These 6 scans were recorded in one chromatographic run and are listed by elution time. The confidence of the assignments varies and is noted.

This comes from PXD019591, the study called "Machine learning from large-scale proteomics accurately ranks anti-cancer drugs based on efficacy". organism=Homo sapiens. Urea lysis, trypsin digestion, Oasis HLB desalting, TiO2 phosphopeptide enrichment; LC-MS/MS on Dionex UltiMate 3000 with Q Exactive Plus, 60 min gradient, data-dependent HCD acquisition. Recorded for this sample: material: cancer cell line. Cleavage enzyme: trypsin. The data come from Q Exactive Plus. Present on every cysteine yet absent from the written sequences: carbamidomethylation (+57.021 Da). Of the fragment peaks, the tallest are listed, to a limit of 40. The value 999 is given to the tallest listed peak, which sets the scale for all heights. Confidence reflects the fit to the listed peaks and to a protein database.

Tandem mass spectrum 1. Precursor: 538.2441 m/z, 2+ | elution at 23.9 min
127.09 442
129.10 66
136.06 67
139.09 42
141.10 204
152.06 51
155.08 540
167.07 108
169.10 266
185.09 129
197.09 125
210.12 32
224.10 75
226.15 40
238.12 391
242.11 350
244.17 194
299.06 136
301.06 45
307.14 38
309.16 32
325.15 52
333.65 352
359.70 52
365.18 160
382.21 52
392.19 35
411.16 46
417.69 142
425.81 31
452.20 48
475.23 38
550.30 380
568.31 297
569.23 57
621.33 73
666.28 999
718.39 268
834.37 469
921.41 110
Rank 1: GPSPAPASS(+79.97)PK
ID confidence: firm, 98%
Formula: C43H71N12O18P
Monoisotopic mass: 1074.4747 Da
Share of listed intensity explained: 69%
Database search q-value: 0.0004
Annotation:
244.17,y2
411.16,y3
569.23,y5
666.28,y6
333.65,y6^2+
834.37,y8
417.69,y8^2+
921.41,y9
155.08,b2
242.11,b3
129.10,y1-18
226.15,y2-18
568.31,y6-98
452.20,y9-18^2+
224.10,b3-18
392.19,b5-18
127.09,a2
141.10,internal PA-28
169.10,internal PA
185.09,internal PS

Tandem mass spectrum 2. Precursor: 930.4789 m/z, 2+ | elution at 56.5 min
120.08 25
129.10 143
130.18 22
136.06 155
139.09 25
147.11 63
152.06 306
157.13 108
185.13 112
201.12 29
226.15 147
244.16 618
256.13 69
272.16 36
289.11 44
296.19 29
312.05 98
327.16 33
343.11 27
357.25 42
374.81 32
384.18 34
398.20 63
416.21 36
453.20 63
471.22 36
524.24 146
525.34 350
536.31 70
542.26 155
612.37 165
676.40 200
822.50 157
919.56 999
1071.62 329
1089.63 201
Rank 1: ALSSGGSITS(+79.97)PPLSPALPK
ID confidence: fair, 80%
Alternatives: ALSSGGSIT(+79.97)SPPLSPALPK, speculative, 15%
Annotation (best match):
147.11,y1
244.16,y2
357.25,y3
525.34,y5
612.37,y6
822.50,y8
919.56,y9
185.13,b2
272.16,b3
416.21,b5
129.10,y1-18
226.15,y2-18
1089.63,y11-98
398.20,b5-18
542.26,b7-18
157.13,a2
201.12,internal LS
256.13,internal SPA
289.11,internal SSGG

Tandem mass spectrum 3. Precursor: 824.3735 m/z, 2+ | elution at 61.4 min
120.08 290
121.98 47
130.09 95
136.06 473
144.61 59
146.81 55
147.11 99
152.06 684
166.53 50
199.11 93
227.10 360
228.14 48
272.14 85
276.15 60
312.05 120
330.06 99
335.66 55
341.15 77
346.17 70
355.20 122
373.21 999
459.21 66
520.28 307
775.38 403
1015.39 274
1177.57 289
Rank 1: RDS(+79.97)DSFLNIFPEK
ID confidence: fair, 80%
Alternatives: RDSDS(+79.97)FLNIFPEK, speculative, 20%
Annotation (best match):
147.11,y1
276.15,y2
373.21,y3
520.28,y4
272.14,b2
1015.39,b8
130.09,y1-17
355.20,y3-18
341.15,b3-98
459.21,b8-98^2+
1177.57,b10-98
775.38,parent-98^2+
199.11,internal PE-28
227.10,internal PE
120.08,F immonium

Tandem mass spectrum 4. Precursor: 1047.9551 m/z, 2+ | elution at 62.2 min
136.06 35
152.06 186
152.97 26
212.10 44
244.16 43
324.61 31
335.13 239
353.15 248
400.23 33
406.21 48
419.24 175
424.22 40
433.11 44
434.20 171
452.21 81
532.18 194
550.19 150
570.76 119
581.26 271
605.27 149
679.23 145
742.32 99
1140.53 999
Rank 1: (-17.03)-QAS(+79.97)TVEYLPGMLHSNCPK
ID confidence: tentative, 50%
Alternatives: (-17.03)-QAST(+79.97)VEYLPGMLHSNCPK, tentative, 40%
Annotation (best match):
244.16,y2
605.27,y5
742.32,y6
1140.53,y10
570.76,y10^2+
550.19,b5
679.23,b6
353.15,b4-98
433.11,b4-18
452.21,b5-98
532.18,b5-18
581.26,b6-98

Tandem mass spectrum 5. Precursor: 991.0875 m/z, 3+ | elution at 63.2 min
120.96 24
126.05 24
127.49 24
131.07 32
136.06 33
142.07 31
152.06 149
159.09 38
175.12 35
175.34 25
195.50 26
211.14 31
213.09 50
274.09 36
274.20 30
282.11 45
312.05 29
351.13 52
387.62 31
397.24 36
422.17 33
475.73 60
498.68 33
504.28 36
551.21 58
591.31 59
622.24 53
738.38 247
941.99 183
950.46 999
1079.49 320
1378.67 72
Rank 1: EHNSMWASLSS(+79.97)PDAEAVEPDFSSIER
ID confidence: tentative, 45%
Alternatives: EHNS(+79.97)MWASLSSPDAEAVEPDFSSIER, speculative, 15%; EHNSMWASLS(+79.97)SPDAEAVEPDFSSIER, speculative, 15%; EHNSMWAS(+79.97)LSSPDAEAVEPDFSSIER, speculative, 10%
Annotation (best match):
175.12,y1
504.28,y4
591.31,y5
738.38,y6
950.46,y8
475.73,y8^2+
1079.49,y9
213.09,internal PD
159.09,W immonium

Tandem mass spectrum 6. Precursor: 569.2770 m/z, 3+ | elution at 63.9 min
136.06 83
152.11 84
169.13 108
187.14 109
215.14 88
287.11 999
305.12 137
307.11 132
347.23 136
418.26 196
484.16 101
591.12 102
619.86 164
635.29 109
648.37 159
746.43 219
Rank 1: LTGS(+79.97)QLS(+79.97)ITQVASIK
ID confidence: fair, 65%
Alternatives: LT(+79.97)GS(+79.97)QLSITQVASIK, speculative, 5%; LT(+79.97)GSQLS(+79.97)ITQVASIK, speculative, 5%; LTGSQLS(+79.97)IT(+79.97)QVASIK, speculative, 5%; anything else, speculative, 20%
Annotation (best match):
347.23,y3
418.26,y4
746.43,y7
215.14,b2
187.14,a2